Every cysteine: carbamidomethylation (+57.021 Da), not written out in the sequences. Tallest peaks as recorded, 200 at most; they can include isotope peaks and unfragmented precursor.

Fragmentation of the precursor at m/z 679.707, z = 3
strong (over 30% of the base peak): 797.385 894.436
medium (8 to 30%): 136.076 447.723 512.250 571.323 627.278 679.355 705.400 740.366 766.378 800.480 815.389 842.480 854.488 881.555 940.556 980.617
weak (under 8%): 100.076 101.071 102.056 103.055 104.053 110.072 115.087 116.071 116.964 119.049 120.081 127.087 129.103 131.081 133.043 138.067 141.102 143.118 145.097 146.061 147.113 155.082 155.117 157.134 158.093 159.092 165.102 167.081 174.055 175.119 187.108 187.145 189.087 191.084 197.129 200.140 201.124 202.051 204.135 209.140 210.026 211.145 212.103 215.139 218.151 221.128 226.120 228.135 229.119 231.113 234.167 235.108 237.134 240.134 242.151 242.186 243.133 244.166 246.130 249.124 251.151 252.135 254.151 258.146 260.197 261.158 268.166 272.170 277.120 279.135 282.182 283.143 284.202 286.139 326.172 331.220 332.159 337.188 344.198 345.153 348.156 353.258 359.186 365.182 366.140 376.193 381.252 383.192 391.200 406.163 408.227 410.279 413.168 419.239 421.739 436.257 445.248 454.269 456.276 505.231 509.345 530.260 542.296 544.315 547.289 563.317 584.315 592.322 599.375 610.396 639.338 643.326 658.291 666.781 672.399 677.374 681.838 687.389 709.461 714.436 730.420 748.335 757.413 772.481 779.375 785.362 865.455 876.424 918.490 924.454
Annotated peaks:
ion	m/z
y1 +K	147.113
y2 +W[Dioxidation]	365.182
y3 +F	512.250
y4 +D	627.278
y5 +L	740.366
y6 +G	797.385
y7 +P	894.436
y7++	447.723
b9	881.555
b10 +V	980.617
y1-H2O	129.103
y2-NH3	348.156
y6-H2O	779.375
y7-H2O	876.424
b2-H2O	155.082
b3-H2O	254.151
b5-H2O	454.269
a2	145.097
a3	244.166
internal VS	187.108
internal TV	201.124
internal PL	211.145
internal LD	229.119
internal LK	242.186
internal PGL	268.166
internal PLA	282.182
internal GLD	286.139
internal PLAV	381.252
internal PGLD	383.192
internal KPLA	410.279
internal PGLDF	530.260
internal PLAVY	544.315
internal PGLDFW[Dioxidation]	748.335
immonium F	120.081
immonium Y	136.076
immonium W	159.092
Assignment: ATVSLKPLAVYPGLDFW[Dioxidation]K, probable, 90%
Mods: dioxidation on W17
Calculated mass: 2036.0983 Da
Cleavages seen: 9 of 17
Observed mass: 2036.099 Da

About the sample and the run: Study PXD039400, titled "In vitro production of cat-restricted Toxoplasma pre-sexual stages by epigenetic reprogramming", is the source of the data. Organisms in this study: Homo sapiens and Toxoplasma gondii RH. Conditions of this sample: strain: RH AP2XII-1 mAID / AP2XI-2 mAID; material: infected human foreskin fibroblast cells; genotype: AP2XII-1 and AP2XI-2 conditional double knockdown (auxin-inducible degron); treatment: indole-3-acetic acid (AP2 depletion); time: 48 h; medium: DMEM with 10% fetal bovine serum. Digestion of the proteins employed trypsin. Spectra were acquired on Q Exactive HF.